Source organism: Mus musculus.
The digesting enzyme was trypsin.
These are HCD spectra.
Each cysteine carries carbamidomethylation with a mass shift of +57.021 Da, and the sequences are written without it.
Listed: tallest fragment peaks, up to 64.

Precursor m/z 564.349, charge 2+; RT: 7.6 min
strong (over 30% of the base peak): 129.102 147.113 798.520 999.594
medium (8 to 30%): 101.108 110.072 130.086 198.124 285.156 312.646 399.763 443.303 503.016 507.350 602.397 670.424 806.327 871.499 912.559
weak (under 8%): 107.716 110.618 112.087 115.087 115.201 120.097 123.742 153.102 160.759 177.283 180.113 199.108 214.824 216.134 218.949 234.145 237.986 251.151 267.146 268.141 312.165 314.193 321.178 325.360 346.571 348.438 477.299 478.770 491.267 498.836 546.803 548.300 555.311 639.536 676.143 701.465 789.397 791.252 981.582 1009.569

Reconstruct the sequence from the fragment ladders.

The uncharged mass of the precursor at m/z 564.349 (2+) is 1126.683 Da.

y series, read from the C-terminus, starting from water plus a proton (19.018):
y1 147.113: +128.095 = K
y ion 602.397: +455.284 = a gap (residues unknown)
y ion 701.465: +99.068 = V
y ion 798.520: +97.055 = P
y ion 912.559: +114.039 = N
y ion 999.594: +87.035 = S
Last y ion to MH+: 128.10 = K

Series: b; read from: N-terminus; start: a proton (1.007):
b2 216.134: +215.127 = possibly K + S
b ion 981.582: +765.448 = a gap (residues unknown)
Last b -> MH+ - H2O (whole peptide): 128.10 = K

Partial sequence: KSNPV<455.284>K.

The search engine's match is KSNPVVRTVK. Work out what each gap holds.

455.284 Da is VRTV, whose residues add up to 455.286.
Peptide mass: 1126.682 Da (calculated).

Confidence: confident, 99%
Fragment matches: 147.113 (y1) | 602.397 (y5) | 701.465 (y6) | 798.520 (y7) | 399.763 (y7²⁺) | 912.559 (y8) | 999.594 (y9) | 216.134 (b2) | 981.582 (b9) | 129.102 (y1-H2O) | 130.086 (y1-NH3) | 198.124 (b2-H2O) | 199.108 (b2-NH3) | 312.165 (b3-H2O) | 101.108 (a1) | 112.087 (R-NH3 immonium)